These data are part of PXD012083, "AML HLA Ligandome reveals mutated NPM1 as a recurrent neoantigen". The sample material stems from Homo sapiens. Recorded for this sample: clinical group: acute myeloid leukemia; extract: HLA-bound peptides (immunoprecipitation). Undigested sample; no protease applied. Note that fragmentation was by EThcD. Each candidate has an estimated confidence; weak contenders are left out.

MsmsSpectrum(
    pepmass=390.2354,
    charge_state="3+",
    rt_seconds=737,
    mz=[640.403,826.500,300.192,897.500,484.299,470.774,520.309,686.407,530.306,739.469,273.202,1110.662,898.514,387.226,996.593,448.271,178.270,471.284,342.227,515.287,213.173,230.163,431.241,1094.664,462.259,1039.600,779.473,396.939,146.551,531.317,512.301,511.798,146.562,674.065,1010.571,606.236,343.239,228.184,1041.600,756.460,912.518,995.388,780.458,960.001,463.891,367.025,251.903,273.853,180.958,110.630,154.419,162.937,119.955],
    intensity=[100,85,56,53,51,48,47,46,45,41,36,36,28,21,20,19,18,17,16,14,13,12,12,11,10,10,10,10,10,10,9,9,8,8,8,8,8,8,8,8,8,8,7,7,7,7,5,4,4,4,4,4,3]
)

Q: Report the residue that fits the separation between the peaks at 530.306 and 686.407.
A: The spacing of 156.101 matches arginine (R), whose residue mass is 156.101.

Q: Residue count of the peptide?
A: Residue count: 10.

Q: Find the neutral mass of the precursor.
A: Neutral mass: 1167.684 Da; formula: (m/z − 1.00728) × 3.

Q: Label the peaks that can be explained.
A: z2 at 230.163, z4 at 431.241, z5 at 530.306, z6 at 686.407, z8 at 897.500, b8++ at 462.259, b9++ at 511.798, c2 at 273.202, c4 at 484.299, c5 at 640.403, c6 at 739.469, c7 at 826.500, c8++ at 470.774, c9 at 1039.600, c9++ at 520.309, z5+H at 531.317, z8+H at 898.514, a2 at 228.184, a3 at 342.227, b9++ M+1 at 512.301

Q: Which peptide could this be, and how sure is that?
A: RVNPRVSNVK
P(correct): 0.99

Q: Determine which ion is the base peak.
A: The ion observed at m/z 640.403 is c5. It represents the first 5 residues (RVNPR), charge 1+.

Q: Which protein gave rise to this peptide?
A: DNA replication licensing factor MCM4 (MCM4, P33991), residues 400 to 409.

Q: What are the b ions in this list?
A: b8 and b9.